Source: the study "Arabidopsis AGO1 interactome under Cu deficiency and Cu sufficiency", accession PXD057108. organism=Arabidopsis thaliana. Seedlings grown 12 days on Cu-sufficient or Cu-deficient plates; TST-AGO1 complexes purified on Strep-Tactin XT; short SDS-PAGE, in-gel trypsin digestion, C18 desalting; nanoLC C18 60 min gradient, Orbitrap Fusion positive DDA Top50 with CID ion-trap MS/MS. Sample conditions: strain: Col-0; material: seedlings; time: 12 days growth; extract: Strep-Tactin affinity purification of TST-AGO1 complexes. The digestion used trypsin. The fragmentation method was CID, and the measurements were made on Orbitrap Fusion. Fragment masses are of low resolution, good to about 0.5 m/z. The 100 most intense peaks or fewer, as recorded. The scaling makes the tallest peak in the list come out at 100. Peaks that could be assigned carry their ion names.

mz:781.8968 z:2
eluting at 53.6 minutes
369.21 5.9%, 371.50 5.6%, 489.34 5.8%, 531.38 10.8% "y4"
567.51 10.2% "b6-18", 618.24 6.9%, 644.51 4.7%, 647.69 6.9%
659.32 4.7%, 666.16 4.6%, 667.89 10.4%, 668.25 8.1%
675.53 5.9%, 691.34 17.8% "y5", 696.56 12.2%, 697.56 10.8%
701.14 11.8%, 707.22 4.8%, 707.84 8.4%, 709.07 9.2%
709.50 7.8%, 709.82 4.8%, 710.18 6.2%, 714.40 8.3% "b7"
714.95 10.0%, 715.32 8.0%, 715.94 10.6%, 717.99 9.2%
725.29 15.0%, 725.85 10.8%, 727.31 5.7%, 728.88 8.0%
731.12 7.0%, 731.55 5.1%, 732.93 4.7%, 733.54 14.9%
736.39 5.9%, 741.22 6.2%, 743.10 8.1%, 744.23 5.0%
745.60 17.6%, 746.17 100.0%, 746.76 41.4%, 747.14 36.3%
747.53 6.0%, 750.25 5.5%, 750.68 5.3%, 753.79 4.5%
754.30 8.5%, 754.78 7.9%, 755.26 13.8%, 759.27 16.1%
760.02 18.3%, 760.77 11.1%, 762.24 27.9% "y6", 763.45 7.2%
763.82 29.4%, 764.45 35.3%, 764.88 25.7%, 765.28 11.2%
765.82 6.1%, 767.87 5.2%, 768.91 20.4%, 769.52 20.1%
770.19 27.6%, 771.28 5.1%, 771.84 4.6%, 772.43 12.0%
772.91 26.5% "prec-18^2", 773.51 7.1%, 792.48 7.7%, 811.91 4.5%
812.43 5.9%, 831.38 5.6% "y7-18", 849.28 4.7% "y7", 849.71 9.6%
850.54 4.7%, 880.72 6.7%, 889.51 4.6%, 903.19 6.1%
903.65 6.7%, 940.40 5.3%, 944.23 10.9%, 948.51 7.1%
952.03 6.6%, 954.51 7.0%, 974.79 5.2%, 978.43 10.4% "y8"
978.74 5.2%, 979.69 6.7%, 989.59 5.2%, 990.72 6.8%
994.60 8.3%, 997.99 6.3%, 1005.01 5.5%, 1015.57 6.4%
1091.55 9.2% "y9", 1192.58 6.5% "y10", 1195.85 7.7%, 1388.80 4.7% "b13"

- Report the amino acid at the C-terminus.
  That is arginine (R).

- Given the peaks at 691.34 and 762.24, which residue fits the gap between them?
  Difference 70.90, in line with alanine (A) (residue mass 71.04).

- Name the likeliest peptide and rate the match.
  - GSLLTLESAC(cam)NELR	confident, 99%

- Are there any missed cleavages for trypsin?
  Zero.